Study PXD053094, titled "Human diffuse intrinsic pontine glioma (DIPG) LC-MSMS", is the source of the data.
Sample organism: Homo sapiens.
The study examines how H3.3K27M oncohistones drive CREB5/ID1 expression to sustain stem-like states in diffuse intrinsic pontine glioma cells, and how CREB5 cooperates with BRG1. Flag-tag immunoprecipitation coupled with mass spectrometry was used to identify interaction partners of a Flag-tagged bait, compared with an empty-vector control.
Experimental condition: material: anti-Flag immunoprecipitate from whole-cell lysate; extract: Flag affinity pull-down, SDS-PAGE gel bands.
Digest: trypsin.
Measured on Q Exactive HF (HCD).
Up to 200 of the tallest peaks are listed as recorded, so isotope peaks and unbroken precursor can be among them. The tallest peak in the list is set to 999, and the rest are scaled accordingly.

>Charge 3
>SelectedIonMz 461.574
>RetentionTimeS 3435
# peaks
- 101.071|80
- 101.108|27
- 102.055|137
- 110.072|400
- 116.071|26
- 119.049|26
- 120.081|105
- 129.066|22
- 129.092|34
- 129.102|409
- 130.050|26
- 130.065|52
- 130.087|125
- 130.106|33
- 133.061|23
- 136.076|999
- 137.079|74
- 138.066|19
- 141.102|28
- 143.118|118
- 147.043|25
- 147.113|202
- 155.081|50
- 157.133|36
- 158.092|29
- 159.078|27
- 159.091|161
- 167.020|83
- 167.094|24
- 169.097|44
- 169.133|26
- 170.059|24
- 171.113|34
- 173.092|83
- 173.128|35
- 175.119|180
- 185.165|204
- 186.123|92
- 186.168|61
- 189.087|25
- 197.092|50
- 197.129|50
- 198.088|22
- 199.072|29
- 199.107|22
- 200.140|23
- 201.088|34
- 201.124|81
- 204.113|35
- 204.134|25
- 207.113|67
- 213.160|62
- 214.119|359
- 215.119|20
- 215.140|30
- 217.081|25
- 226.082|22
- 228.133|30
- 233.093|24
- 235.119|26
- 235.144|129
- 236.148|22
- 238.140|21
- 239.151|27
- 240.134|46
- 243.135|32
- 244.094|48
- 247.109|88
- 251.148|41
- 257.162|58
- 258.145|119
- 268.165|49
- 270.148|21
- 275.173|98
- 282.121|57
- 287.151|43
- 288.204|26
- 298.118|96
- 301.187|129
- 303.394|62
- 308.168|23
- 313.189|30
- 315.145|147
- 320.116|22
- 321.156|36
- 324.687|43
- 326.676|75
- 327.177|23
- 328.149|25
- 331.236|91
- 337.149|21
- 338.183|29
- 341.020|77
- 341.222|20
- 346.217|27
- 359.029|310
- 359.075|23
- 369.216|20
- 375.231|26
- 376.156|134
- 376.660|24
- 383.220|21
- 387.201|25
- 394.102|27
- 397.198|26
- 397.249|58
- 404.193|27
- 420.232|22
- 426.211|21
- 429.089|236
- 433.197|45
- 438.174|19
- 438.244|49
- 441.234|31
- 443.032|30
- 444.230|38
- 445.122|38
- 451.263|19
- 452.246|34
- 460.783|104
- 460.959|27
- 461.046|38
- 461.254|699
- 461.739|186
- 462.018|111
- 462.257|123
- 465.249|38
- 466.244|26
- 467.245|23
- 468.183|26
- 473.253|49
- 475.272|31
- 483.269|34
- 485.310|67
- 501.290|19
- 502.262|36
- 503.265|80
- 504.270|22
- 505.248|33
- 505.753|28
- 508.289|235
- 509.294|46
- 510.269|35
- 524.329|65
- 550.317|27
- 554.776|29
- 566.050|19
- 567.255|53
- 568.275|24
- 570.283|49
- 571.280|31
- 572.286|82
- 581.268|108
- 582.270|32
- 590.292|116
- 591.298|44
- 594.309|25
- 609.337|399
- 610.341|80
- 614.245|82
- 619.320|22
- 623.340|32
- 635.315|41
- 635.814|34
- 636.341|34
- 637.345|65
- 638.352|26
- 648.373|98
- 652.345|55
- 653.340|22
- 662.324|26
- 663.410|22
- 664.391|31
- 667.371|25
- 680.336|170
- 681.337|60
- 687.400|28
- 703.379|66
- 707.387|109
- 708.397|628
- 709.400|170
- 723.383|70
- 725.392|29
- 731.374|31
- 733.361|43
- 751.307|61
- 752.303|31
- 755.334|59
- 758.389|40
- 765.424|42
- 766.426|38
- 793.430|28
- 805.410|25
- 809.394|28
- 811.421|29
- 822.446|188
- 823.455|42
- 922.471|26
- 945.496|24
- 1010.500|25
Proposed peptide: not identified
Precursor neutral mass: 1381.700 Da